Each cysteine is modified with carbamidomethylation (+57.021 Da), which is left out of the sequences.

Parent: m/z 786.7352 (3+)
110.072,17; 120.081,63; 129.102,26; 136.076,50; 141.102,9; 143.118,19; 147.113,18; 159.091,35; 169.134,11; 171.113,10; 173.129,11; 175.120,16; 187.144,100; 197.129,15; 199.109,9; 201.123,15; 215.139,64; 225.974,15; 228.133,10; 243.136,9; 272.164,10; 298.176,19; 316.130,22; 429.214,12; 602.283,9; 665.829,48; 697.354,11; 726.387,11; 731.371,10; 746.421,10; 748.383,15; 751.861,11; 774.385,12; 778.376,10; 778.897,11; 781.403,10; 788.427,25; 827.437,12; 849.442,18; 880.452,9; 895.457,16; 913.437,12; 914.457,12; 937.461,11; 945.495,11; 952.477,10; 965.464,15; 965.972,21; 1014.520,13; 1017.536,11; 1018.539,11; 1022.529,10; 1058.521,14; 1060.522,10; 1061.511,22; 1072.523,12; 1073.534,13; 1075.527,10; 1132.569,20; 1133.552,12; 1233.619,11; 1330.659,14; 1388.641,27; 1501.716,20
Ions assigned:
147.11 → y1+ +K
748.38 → y6+
895.46 → y7+ +F
1058.52 → y8+ +Y
1388.64 → y11+ +NSE
1501.72 → y12+ +I
965.46 → y15++ +WEI
1072.52 → y17++ +TI
215.14 → b2+ +TI
129.10 → y1-H2O+
197.13 → b2-H2O+
298.18 → b3-H2O+
726.39 → b6-H2O+
187.14 → a2+
228.13 → internal-IN
243.14 → internal-EI
316.13 → internal-WE
429.21 → internal-IWE
120.08 → Imm-F
136.08 → Imm-Y
159.09 → Imm-W
965.97 → y15++ iso1
Matches:
  TITIWEIINSEYFTEDQKK, probability 0.90
Modifications: none | Chemical formula: C108H164N24O35 | Mass error: +2.0 ppm | Explained intensity: 51% | Cleavages seen: 8 of 18 | Residues whose order the peaks leave open: T1-I2, T3-I4, W5-I7, N9-E11, T14-K18

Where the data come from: Taxon: Scophthalmus maximus. Sample conditions: material: liver lipid droplets; time: 48 hours post-injection; treatment: PBS injection (control). The digesting enzyme was trypsin. Note that the data were acquired on Q Exactive HF with HCD fragmentation.